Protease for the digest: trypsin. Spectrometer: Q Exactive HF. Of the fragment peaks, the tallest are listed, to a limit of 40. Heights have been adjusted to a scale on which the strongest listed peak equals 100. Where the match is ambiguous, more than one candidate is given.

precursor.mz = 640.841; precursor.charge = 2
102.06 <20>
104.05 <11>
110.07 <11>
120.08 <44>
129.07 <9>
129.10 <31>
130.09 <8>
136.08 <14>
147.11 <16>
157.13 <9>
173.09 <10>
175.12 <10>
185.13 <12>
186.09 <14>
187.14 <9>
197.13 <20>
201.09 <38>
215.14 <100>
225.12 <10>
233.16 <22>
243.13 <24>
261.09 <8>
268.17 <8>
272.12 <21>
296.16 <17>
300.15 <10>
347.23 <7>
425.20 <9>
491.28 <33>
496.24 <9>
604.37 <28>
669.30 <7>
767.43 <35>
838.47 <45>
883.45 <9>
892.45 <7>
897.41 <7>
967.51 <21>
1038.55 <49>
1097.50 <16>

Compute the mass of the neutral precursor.
1279.667 Da, i.e. (m/z − 1.00728) × 2.

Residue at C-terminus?
Lysine (K).

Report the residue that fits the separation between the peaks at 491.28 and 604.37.
Spacing 113.09 -> leucine or isoleucine (L/I), residue mass 113.08.

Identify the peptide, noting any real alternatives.
EIAEAYLGSSIK (confidence 99%)

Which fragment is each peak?
102.06 is a1, 129.10 is y1-H2O, 130.09 is y1-NH3, 136.08 is immonium Y, 147.11 is y1, 157.13 is IA-CO internal, 173.09 is AE-CO internal, 185.13 is IA internal, 201.09 is AE internal, 215.14 is a2, 225.12 is b2-H2O, 243.13 is b2, 272.12 is AEA internal, 296.16 is b3-H2O, 347.23 is y3, 425.20 is b4-H2O, 491.28 is y5, 496.24 is b5-H2O, 604.37 is y6, 767.43 is y7, 838.47 is y8, 967.51 is y9, 1038.55 is y10